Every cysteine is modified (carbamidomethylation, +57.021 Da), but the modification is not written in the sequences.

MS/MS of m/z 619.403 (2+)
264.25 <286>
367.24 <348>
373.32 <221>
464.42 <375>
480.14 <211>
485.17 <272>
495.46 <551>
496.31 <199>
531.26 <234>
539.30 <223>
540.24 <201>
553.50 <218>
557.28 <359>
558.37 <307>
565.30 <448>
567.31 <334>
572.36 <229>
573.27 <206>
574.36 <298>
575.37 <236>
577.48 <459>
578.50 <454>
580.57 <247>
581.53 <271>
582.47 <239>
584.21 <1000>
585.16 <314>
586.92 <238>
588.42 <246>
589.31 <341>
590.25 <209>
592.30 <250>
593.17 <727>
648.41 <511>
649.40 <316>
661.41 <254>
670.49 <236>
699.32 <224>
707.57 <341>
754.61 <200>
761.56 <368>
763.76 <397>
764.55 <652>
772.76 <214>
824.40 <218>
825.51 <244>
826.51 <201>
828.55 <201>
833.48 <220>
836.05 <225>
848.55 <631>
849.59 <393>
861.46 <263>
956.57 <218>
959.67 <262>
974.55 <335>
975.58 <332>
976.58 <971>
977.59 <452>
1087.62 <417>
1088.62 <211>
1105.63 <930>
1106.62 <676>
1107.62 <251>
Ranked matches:
* K[Label:2H(4)]EQSLALSILK[Label:2H(4)] (very strong)
Theoretical neutral mass: 1236.7893 Da; Explained intensity: 37%; Bond coverage: 10 of 10; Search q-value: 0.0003; Protein's organism: Homo sapiens; Residues the ladder does not order: none
Peaks accounted for: 976.58 -> y9; 1105.63 -> y10; 1106.62 -> y10 13C; 848.55 -> y8; 648.41 -> y6; 577.48 -> y5; 977.59 -> y9 13C; 1087.62 -> b10; 849.59 -> y8 13C; 464.42 -> y4; 761.56 -> y7; 974.55 -> b9; 264.25 -> y2; 861.46 -> b8; 661.41 -> b6; 572.36 -> b5-H2O; 833.48 -> a8; 553.50 -> y10^2+; 956.57 -> b9-H2O

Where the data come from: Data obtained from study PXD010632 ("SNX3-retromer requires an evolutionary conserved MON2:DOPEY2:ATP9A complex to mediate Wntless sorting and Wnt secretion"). Sample source (organism): Homo sapiens. Recorded for this sample: strain: RPE-1; material: cell lysate; extract: GFP nanotrap immunoprecipitation; silac channels: GFP (light), GFP-SNX3 (medium), GFP-SNX12 (heavy). Proteolysis: trypsin. Instrument: LTQ Orbitrap Velos, CID. Expect fragment mass errors of up to 0.5 m/z.